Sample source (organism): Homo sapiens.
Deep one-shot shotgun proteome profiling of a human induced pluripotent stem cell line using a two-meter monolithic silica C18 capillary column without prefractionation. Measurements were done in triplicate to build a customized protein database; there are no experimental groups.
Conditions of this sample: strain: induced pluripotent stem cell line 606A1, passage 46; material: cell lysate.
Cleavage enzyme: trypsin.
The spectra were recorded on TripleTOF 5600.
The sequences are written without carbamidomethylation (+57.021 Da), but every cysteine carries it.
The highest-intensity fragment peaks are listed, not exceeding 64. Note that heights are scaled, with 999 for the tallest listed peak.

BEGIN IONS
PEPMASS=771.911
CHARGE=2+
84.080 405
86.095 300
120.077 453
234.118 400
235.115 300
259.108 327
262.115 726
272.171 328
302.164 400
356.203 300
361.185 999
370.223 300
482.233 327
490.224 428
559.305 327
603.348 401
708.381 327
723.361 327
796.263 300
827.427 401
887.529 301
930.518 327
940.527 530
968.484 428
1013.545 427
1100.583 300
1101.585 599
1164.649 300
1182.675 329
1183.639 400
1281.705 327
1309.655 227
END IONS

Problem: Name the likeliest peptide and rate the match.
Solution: NFVELISHQQLSK (prob. 99%)

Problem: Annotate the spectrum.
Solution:
- imm. K-NH3, 84.080
- imm. L/I, 86.095
- imm. F, 120.077
- a2, 234.118
- b2, 262.115
- b3, 361.185
- b4, 490.224
- y5, 603.348
- y6-NH3, 723.361
- y7, 827.427
- y8, 940.527
- y10-H2O, 1164.649
- y11, 1281.705
- b11, 1309.655

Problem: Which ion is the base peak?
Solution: At m/z 361.185 the ion is b3, which denotes the first 3 residues (NFV), charge 1+.

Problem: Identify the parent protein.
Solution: Testis-expressed protein 10 (TEX10, Q9NXF1), residues 185 to 197.

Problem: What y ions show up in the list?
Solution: y5, y7, y8 and y11.